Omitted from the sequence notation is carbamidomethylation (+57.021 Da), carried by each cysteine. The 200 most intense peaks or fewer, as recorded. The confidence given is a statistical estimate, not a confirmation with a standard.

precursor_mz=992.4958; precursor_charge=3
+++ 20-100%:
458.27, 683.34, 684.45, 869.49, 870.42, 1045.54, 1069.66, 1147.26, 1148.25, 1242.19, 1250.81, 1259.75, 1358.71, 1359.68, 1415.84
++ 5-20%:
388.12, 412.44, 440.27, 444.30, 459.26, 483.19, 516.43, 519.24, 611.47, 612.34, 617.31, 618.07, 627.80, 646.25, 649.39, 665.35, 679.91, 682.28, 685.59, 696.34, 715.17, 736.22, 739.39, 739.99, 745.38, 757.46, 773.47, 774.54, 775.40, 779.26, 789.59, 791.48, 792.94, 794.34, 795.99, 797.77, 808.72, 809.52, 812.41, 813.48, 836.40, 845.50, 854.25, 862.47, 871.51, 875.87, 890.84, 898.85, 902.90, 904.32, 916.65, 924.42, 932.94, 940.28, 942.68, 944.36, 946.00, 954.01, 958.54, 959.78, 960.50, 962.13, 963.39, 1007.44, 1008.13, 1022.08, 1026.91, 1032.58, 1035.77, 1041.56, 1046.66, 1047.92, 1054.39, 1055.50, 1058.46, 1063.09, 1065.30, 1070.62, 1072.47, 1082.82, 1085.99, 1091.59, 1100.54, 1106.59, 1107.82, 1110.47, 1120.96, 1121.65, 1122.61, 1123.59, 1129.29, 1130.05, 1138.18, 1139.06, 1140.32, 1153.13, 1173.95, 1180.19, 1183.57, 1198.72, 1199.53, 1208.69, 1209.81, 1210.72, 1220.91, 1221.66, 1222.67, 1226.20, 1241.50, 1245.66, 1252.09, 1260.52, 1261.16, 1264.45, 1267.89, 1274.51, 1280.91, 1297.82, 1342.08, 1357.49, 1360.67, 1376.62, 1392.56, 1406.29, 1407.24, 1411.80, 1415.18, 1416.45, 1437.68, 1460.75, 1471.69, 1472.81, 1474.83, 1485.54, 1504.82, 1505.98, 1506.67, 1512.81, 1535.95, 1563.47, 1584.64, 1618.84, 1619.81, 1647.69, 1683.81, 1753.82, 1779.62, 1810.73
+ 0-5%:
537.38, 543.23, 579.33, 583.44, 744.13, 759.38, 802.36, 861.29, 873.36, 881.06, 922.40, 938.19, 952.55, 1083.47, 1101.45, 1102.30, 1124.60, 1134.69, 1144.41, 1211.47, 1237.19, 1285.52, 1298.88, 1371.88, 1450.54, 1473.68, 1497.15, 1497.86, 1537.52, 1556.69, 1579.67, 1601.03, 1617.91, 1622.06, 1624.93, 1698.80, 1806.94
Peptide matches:
- KPQSAVYSTGSN[Deamidated]GILLCEAEGEPQPTIK (prob. 0.95)
PTMs: deamidation on N12; Theoretical neutral mass: 2974.4594 Da; Mass error: +2.1 ppm; Explained intensity: 34%; Observed mass: 2974.466 Da; Order not fixed by the main ion series: K1-Y7, S8-T9, G10-S11, G13-I14, A19-E20, P23-Q24, P25-K28
Marked peaks:
- y4, 458.27
- y6, 683.34
- y7, 812.41
- y8, 869.49
- y10, 1069.66
- y11, 1198.72
- y13, 1471.69
- y14^2, 792.94
- y19^2, 1007.44
- b7, 774.54
- b11, 1106.59
- b12, 1221.66
- b15, 1504.82
- b16, 1617.91
- b16^2, 809.52
- b18^2, 954.01
- b20^2, 1054.39
- b21^2, 1082.82
- b22^2, 1147.26
- b24^2, 1259.75
- b22-18^2, 1138.18
- b24-18^2, 1250.81
- b6 or b12^2, 611.47
- y12 or b26^2, 1358.71
- b27^2 or y27-18^2, 1415.18
- y4 isotope, 459.26
- y6 isotope, 684.45
- b7 isotope, 775.40
- y8 isotope, 870.42
- y10 isotope, 1070.62
- y11 isotope, 1199.53
- y13 isotope, 1472.81
- b15 isotope, 1505.98

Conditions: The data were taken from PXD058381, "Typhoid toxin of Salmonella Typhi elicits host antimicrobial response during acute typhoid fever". The sample analysed here came from Homo sapiens. The sample: material: blood plasma, immunodepleted of 14 abundant proteins. The peptides result from digestion with trypsin. For these measurements the instrument was LTQ Orbitrap Elite and fragmentation was done by CID. Fragment m/z values are accurate only to about 0.5.